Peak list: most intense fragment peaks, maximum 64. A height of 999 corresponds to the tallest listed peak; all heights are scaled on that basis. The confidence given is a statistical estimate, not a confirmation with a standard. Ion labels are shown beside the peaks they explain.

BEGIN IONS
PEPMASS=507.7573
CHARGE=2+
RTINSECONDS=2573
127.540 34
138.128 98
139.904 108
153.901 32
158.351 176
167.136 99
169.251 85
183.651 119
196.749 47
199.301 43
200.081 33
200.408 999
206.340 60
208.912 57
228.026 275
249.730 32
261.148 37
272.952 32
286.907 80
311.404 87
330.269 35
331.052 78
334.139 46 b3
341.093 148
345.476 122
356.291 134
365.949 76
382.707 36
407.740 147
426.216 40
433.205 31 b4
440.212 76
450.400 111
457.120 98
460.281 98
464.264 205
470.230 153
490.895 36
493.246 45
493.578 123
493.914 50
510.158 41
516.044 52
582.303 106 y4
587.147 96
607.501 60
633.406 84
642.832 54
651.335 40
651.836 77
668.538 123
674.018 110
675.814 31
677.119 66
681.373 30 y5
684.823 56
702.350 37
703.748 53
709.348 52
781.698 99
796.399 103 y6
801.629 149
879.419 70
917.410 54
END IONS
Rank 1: FADVMIYR
Assignment confidence: highly likely, 90%
Mods: none | Formula: C47H71N11O12S | Theoretical neutral mass: 1013.5004 Da | Explained intensity: 5% | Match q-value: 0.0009 | Neutral mass: 1013.500 Da | Order not shown by the fragments: F1-A2, M5-R8

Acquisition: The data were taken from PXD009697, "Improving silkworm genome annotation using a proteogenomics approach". The specimen is from Bombyx mori. Proteins were subjected to digestion with trypsin. Instrument | LTQ Orbitrap.